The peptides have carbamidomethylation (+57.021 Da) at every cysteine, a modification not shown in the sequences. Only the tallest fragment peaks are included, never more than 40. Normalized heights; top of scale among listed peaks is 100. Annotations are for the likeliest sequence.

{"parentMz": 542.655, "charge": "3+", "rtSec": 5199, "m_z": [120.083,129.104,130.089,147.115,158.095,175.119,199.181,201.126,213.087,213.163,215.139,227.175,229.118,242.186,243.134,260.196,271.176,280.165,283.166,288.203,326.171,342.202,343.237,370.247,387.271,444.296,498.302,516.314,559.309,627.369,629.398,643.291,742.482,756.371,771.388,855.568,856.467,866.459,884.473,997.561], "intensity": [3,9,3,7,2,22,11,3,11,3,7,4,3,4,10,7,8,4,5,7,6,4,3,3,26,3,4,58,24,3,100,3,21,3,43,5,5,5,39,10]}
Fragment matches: y1-17 158.095, y1 175.119, int LI-28 199.181, int DP 213.087, int LT 215.139, int LI 227.175, int DL 229.118, b2 242.186, int LE 243.134, y2-17 271.176, y2 288.203, int PDL 326.171, int DLI 342.202, b3 343.237, y3-17 370.247, y3 387.271, y4-18 498.302, y4 516.314, b5 559.309, y5 629.398, y6 742.482, b7 771.388, y7 855.568, b8-18 866.459, b8 884.473, b9 997.561
Candidate peptides:
- KLTTDPDLILEVLR	0.99
Modifications: none
Cleavages seen: 10 of 13
Observed mass: 1624.943 Da
Order not fixed by the main ion series: K1-L2, T4-D5, P6-D7

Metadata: The sample originates from Homo sapiens. Conditions of this sample: strain: VCaP; material: prostate cancer cell line. Protease used: trypsin. For these measurements the instrument was Q Exactive Plus and fragmentation was done by HCD.